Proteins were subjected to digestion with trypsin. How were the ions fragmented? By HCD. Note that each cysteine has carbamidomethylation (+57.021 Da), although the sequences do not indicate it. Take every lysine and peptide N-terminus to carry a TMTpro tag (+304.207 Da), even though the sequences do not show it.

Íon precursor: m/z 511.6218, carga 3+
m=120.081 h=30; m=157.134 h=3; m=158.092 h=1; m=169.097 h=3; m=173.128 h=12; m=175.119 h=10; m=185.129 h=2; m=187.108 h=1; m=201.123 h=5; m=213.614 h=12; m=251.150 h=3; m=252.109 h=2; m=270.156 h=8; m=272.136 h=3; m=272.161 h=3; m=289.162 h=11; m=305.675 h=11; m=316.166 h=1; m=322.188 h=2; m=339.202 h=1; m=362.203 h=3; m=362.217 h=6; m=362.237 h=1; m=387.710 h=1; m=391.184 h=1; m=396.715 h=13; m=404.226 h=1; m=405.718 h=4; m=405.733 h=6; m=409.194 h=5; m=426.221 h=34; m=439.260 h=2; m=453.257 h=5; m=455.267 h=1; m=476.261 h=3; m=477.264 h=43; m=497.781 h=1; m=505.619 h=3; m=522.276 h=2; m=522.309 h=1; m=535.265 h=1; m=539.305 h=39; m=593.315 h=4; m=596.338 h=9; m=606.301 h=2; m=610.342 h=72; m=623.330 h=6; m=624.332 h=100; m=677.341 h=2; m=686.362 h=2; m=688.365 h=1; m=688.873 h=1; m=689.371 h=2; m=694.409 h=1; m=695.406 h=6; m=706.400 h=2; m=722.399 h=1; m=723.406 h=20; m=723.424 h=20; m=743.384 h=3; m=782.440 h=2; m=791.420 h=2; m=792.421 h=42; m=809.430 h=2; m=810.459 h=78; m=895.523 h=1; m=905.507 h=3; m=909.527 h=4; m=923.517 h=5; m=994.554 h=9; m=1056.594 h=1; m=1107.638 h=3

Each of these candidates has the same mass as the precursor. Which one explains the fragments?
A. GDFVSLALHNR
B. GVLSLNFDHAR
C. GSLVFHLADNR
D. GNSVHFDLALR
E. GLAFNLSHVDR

Answer: A
Matched fragment ions of the b and y series: 22 for A, 2 for B, 3 for C, 3 for D and 2 for E.

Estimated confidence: 99%
Matched peaks:
624.332 b3
810.459 y7
610.342 y5
477.264 b2
792.421 b5-H2O
539.305 y4
426.221 y3
120.081 imm F
723.424 y6
723.406 b4
173.128 internal SL-CO
213.614 y3(2+)
289.162 y2
305.675 y5(2+)
175.119 y1
596.338 a3
994.554 b7
270.156 y4(2+)
405.733 y7(2+)
695.406 a4
362.217 y6(2+)
201.123 internal SL
409.194 y3-NH3
923.517 b6
909.527 y8
593.315 y5-NH3
157.134 internal LA-CO
272.136 y2-NH3
272.161 internal SLA
1107.638 b8
169.097 internal VS-H2O
505.619 precursor-H2O(3+)
905.507 b6-H2O
251.150 internal LH
522.276 y4-NH3
252.109 internal HN
185.129 internal LA
706.400 y6-NH3
322.188 internal ALH
1056.594 y9
187.108 internal VS
455.267 y8(2+)
158.092 y1-NH3
895.523 a6
362.237 b1